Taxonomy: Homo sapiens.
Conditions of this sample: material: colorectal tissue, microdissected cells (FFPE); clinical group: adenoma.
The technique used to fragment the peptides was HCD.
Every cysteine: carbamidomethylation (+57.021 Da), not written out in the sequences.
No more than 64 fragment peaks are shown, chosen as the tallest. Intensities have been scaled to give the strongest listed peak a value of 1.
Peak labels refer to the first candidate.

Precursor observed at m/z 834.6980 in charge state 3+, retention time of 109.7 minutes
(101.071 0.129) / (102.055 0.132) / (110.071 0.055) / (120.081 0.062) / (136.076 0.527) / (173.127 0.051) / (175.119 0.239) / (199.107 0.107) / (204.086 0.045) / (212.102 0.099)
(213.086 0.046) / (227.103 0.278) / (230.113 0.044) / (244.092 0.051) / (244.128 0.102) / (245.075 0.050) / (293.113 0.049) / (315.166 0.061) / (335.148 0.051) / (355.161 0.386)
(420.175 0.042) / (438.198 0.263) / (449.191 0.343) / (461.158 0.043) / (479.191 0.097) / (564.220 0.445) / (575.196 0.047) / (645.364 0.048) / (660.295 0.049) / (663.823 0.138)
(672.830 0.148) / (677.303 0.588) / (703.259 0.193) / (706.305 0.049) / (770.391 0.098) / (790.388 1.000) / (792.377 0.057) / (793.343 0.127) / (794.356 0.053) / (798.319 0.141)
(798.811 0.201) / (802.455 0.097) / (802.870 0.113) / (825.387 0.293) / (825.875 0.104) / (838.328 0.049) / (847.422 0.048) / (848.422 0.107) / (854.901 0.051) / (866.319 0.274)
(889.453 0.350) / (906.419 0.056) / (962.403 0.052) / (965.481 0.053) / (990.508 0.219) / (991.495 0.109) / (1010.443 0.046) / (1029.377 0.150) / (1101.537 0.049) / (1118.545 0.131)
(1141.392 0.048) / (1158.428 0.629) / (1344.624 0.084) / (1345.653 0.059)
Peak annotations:
y1 175.119
y2 335.148
y3 449.191
y4 564.220
y5 677.303
y6 790.388
y7 889.453
y8 990.508
y9 1118.545
y11^2 672.830
b3 461.158
b4 575.196
b6 703.259
b7 866.319
b8 1029.377
b9 1158.428
y9-NH3 1101.537
y11-H2O^2 663.823
b9-NH3 1141.392
b13-H2O^2 798.319
b13-NH3^2 798.811
a7 838.328
int EP-CO 199.107
int QT-H2O 212.102
int EP 227.103
int QT 230.113
int YE 293.113
int PEQ 355.161
immonium Q 101.071
immonium E 102.055
immonium H 110.071
immonium Y 136.076
Interpretation: CYHNGAYYEPEQTVLIDNCR [very strong, 99%]
PTMs: only the fixed ones
Mass error: -0.7 ppm
Explained intensity: 74%
From protein: IgGFc-binding protein (FCGBP, Q9Y6R7)
Location: 2788-2807
Stretches of unproven order: C1-H3, G5-A6, P10-E11